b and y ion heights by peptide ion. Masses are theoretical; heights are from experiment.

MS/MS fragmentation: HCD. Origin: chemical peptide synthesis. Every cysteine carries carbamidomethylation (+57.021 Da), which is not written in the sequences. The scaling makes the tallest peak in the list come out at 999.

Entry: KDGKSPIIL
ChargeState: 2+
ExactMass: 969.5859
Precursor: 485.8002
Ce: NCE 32
MZ: [132.102, 244.129, 245.186, 301.151, 307.169, 363.711, 420.253, 429.246, 455.323, 516.278, 613.330, 726.414, 839.499, 842.498]
ab: [239, 84, 506, 79, 256, 634, 230, 296, 109, 166, 77, 999, 209, 124]
ion: ["y1", "b2", "y2", "b3", "b6^2", "b7^2", "b8^2", "b4", "y4", "b5", "b6", "b7", "b8", "y8"]

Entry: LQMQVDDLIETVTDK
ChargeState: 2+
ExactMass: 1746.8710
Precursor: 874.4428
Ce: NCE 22
MZ: [147.113, 242.150, 363.187, 373.190, 501.249, 563.304, 600.317, 692.346, 753.871, 805.430, 817.901, 918.514, 943.455, 1033.541, 1056.539, 1148.568, 1247.637, 1375.695, 1506.736]
ab: [50, 801, 233, 189, 263, 194, 300, 331, 614, 210, 145, 68, 71, 171, 78, 752, 563, 400, 999]
ion: ["y1", "b2", "y3", "b3", "b4", "y5", "b5", "y6", "y13^2", "y7", "y14^2", "y8", "b8", "y9", "b9", "y10", "y11", "y12", "y13"]

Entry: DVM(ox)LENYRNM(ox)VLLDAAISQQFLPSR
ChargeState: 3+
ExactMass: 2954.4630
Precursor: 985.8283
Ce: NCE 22
MZ: [175.119, 262.151, 359.204, 362.138, 472.288, 475.222, 538.298, 619.356, 649.779, 699.313, 747.415, 755.855, 812.397, 869.911, 875.473, 881.371, 905.429, 940.948, 962.505, 997.490, 1037.472, 1041.006, 1075.589, 1146.627, 1169.064, 1217.664, 1241.131, 1242.599, 1297.673, 1299.141, 1332.691, 1397.619, 1445.775, 1510.703, 1623.787, 1993.972]
ab: [28, 26, 999, 27, 208, 13, 10, 106, 31, 68, 67, 123, 69, 83, 94, 14, 204, 256, 280, 92, 14, 34, 116, 66, 53, 23, 12, 156, 14, 146, 56, 22, 21, 20, 26, 11]
ion: ["y1", "y2", "y3", "b3", "y4", "b4", "y9^2", "y5", "b10^2", "b11^2", "y6", "b12^2", "b13^2", "b14^2", "y7", "b7", "b15^2", "b16^2", "y8", "b17^2", "b8", "b18^2", "y9", "y10", "b20^2", "y11", "y21^2", "b21^2", "y22^2", "b22^2", "y12", "b11", "y13", "b12", "b13", "b17"]

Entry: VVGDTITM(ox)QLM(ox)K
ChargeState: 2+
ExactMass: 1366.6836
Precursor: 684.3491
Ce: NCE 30
MZ: [147.113, 199.144, 256.166, 294.148, 371.193, 407.232, 634.815, 682.326, 783.374, 896.458, 997.506, 1169.554]
ab: [472, 850, 134, 168, 135, 156, 170, 184, 649, 296, 250, 999]
ion: ["y1", "b2", "b3", "y2", "b4", "y3", "y11^2", "y5", "y6", "y7", "y8", "y10"]

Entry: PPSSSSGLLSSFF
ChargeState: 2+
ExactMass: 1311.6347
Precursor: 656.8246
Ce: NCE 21
MZ: [166.086, 282.145, 313.155, 400.187, 456.209, 487.219, 543.241, 600.303, 713.346, 826.430, 913.463, 1000.495, 1147.563]
ab: [434, 12, 727, 143, 32, 238, 33, 132, 415, 752, 480, 999, 500]
ion: ["y1", "b3", "y2", "y3", "b5", "y4", "b6", "y5", "b8", "b9", "b10", "b11", "b12"]

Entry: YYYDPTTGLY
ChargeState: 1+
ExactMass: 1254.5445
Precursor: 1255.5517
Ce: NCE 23
MZ: [327.134, 453.234, 490.197, 554.282, 605.224, 651.335, 702.277, 766.362, 803.325, 904.372, 929.425, 961.394, 1074.478, 1092.488]
ab: [21, 17, 5, 5, 71, 818, 37, 230, 135, 322, 131, 231, 999, 17]
ion: ["b2", "y4", "b3", "y5", "b4", "y6", "b5", "y7", "b6", "b7", "y8", "b8", "b9", "y9"]

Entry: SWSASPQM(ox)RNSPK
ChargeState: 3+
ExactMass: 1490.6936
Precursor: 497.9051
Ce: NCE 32
MZ: [147.113, 244.166, 274.119, 331.198, 361.151, 438.721, 487.248, 530.764, 566.282, 609.798, 748.377, 973.488, 1060.520]
ab: [94, 180, 282, 24, 17, 17, 382, 242, 174, 999, 31, 104, 40]
ion: ["y1", "y2", "b2", "y3", "b3", "y7^2", "y8^2", "y9^2", "y10^2", "y11^2", "y6", "y8", "y9"]

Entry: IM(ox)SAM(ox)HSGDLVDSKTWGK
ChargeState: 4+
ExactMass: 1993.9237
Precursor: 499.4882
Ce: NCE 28
MZ: [147.113, 204.134, 261.127, 310.182, 352.149, 353.698, 390.214, 411.211, 419.196, 460.745, 477.241, 481.689, 491.261, 517.287, 526.252, 538.231, 549.931, 574.801, 578.942, 603.312, 619.356, 627.954, 645.279, 646.828, 706.388, 715.357, 788.875, 821.415, 824.393, 867.909, 920.484, 962.371, 1075.455]
ab: [144, 106, 216, 43, 73, 999, 102, 150, 45, 110, 77, 258, 391, 164, 85, 142, 43, 67, 782, 193, 72, 632, 126, 251, 177, 150, 79, 553, 88, 38, 120, 91, 31]
ion: ["y1", "y2", "b2", "y5^2", "b6^2", "y6^2", "y3", "y7^2", "b4", "y8^2", "y13^3", "b9^2", "y4", "y9^2", "y14^3", "b10^2", "y15^3", "y10^2", "y16^3", "y11^2", "y5", "y17^3", "b12^2", "y12^2", "y6", "y13^2", "y14^2", "y7", "y15^2", "y16^2", "y8", "b9", "b10"]